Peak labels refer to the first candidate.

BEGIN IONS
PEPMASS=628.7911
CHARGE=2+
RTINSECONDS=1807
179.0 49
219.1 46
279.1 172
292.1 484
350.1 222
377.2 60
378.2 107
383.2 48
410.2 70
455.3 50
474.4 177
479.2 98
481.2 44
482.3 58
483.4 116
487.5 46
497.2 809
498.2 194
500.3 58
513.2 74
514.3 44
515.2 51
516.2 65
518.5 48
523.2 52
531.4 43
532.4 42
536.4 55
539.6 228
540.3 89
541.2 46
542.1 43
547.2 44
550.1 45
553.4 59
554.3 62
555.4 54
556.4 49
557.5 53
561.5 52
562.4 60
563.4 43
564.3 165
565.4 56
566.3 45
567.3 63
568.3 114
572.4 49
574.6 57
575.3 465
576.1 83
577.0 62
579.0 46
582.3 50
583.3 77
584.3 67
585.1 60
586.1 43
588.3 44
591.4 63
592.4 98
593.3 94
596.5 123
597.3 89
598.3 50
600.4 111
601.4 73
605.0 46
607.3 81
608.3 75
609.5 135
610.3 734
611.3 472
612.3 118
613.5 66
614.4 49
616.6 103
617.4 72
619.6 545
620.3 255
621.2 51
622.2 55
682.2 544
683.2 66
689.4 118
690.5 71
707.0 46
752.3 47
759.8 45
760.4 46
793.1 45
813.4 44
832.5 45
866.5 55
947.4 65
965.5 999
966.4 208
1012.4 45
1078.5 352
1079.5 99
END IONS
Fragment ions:
179.0 → y1 +C[Carbamidomethyl]
292.1 → y2 +L
575.3 → y5 +PSV
689.4 → y6 +N
760.4 → y7 +A
497.2 → b4
568.3 → b5 +A
682.2 → b6 +N
866.5 → b8 +PS
965.5 → b9 +V
483.4 → b9++
1078.5 → b10 +L
479.2 → b4-H2O
550.1 → b5-H2O
947.4 → b9-H2O
619.6 → parent-H2O++
498.2 → b4 M+1
576.1 → y5 M+1
683.2 → b6 M+1
966.4 → b9 M+1
1079.5 → b10 M+1
Potential peptides:
#1 HEMVANPSVLC[Carbamidomethyl] (0.50)
#2 HEMVANPSVIC[Carbamidomethyl] (0.50)
The I/L forms fit the peaks equally well.
Measured neutral mass: 1255.568 Da

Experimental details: The sample: run type: standard; material: synthetic tryptic peptide pool. MS2 spectra: CID, acquired on Orbitrap Fusion ETD. Fragment m/z values are accurate only to about 0.5. Source: synthetic peptides.